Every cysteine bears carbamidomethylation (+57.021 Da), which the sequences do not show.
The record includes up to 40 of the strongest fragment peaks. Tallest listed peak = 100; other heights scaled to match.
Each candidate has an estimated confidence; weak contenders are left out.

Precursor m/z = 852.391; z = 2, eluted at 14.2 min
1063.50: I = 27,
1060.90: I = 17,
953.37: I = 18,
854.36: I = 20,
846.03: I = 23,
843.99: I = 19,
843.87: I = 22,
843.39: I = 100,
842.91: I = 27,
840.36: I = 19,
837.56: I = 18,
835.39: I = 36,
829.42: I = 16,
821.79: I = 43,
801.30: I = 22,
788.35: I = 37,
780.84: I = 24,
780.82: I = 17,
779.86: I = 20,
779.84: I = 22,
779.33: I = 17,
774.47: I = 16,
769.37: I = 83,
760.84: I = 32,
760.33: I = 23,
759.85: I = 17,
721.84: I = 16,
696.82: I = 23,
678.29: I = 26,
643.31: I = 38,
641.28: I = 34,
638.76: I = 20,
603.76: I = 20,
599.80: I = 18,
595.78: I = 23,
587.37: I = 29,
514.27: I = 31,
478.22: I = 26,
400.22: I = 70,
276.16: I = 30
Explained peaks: none
Leading candidate: no reliable match
Neutral mass: 1702.767 Da

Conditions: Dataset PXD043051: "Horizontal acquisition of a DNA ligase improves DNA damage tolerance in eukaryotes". Sample from Adineta vaga. Proteins were proteolysed with trypsin. MS instrument: timsTOF Pro.